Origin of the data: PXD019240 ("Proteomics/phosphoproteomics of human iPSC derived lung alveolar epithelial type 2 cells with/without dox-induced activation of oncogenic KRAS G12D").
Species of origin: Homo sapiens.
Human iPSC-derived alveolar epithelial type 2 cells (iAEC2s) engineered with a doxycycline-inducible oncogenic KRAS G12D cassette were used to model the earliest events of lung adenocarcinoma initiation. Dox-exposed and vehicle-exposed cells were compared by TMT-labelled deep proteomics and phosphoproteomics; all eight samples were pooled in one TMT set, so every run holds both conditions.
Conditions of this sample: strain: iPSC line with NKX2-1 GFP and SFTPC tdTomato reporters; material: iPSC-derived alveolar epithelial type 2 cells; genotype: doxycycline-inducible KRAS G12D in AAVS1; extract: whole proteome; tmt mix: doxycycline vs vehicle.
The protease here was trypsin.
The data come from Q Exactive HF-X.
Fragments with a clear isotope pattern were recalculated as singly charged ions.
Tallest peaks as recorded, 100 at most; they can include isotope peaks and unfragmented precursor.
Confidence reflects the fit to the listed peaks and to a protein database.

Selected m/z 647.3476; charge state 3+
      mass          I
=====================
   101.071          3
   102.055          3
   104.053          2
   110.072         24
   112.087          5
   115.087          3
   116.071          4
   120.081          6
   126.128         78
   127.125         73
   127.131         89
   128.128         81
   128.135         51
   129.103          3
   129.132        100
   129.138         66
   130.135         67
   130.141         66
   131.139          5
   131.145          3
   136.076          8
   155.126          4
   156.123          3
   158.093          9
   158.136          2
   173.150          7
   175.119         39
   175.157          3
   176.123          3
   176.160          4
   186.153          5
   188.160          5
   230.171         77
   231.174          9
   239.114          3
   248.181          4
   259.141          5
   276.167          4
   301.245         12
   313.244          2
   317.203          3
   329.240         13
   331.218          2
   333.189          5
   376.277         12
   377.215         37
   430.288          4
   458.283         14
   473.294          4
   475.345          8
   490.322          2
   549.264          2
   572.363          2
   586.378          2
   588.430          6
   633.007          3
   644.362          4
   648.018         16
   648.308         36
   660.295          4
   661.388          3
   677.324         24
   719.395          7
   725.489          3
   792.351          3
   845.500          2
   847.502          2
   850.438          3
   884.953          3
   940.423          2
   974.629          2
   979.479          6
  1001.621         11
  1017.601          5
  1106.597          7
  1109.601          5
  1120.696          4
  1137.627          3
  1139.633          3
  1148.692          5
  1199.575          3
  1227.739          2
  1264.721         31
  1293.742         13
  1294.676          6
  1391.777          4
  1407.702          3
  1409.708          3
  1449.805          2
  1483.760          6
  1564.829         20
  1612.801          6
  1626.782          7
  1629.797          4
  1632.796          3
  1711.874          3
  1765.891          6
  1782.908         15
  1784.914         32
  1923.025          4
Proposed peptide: [TMT6plex]-VEWK[TMT6plex]FDQGDTTR - 99%
Theoretical neutral mass: 1939.0205 Da
Precursor mass error: +0.2 ppm
Intensity explained: 70%
Source protein: Junctional adhesion molecule A (F11R, Q9Y624)
Taxon: Homo sapiens
Observed mass: 1939.021 Da
Order not shown by the fragments: G8-D9
Interpreted peaks:
101.071 imm. Q
102.055 imm. E
112.087 imm. R-NH3
120.081 imm. F
126.128 reporter ion
127.125 reporter ion
127.131 reporter ion
128.128 reporter ion
128.135 reporter ion
129.132 reporter ion
129.138 reporter ion
130.135 reporter ion
130.141 reporter ion
131.139 reporter ion
131.145 reporter ion
158.093 y1-NH3
175.119 y1
176.123 y1 isotope
230.171 cleaved tag
231.174 cleaved tag isotope
259.141 y2-NH3
276.167 y2
301.245 a1
329.240 b1
377.215 y3
430.288 a2
458.283 b2
549.264 y5
644.362 b3
660.295 y6-NH3
677.324 y6
792.351 y7
1001.621 b4
1120.696 a5
1148.692 b5
1391.777 b7